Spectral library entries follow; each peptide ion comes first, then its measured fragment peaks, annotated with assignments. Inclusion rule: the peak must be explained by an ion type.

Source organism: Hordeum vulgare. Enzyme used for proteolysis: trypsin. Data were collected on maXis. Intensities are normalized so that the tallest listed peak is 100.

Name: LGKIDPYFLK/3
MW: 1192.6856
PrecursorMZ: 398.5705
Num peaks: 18
260.198 55 y(2)
271.218 7 a(3)
281.201 44 b(3)-H2O
299.209 84 b(3)
357.213 14 int KID
376.154 17 int DPY
394.286 12 b(4)-H2O
407.268 85 y(3)
408.193 72 int PYF
412.292 12 b(4)
414.238 64 int GKID
521.279 21 int PYFL
527.325 41 b(5)
570.330 32 y(4)
624.368 12 b(6)
667.386 100 y(5)
782.407 25 y(6)
895.494 21 y(7)
Confidence: 99%

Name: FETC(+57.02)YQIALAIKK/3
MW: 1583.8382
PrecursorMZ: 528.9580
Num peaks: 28
249.122 8 a(2)
256.165 7 int ALA
262.086 9 int TC(+57.02)
275.210 37 y(2)
277.121 44 b(2)
292.130 11 int YQ
296.107 16 int C(+57.02)Y-CO
324.102 8 int C(+57.02)Y
360.159 10 b(3)-H2O
369.252 19 int IALA
378.166 13 b(3)
388.295 32 y(3)
425.151 9 int TC(+57.02)Y
452.160 11 int C(+57.02)YQ
459.333 48 y(4)
476.255 8 int YQIA
510.204 11 a(4)
520.189 20 b(4)-H2O
538.197 21 b(4)
553.208 21 int TC(+57.02)YQ
572.416 54 y(5)
643.453 100 y(6)
683.254 9 b(5)-H2O
701.268 12 b(5)
756.538 38 y(7)
811.311 13 b(6)-H2O
829.326 15 b(6)
884.600 10 y(8)
Confidence: 99%

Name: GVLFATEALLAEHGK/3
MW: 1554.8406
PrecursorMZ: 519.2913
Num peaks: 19
284.126 26 int ATE-H2O
302.137 28 int ATE
320.162 11 int FAT
324.131 9 int EHG
332.197 22 int LFA
338.148 8 int AEH
341.194 71 y(3)
373.172 29 int ATEA
449.205 11 int FATE
452.226 10 y(4)-H2O
470.238 26 y(4)
541.275 100 y(5)
561.791 10 y(11)-NH3²⁺
654.360 84 y(6)
767.445 42 y(7)
771.403 7 b(8)-H2O
789.419 6 b(8)
838.483 41 y(8)
967.527 17 y(9)
Confidence: 99%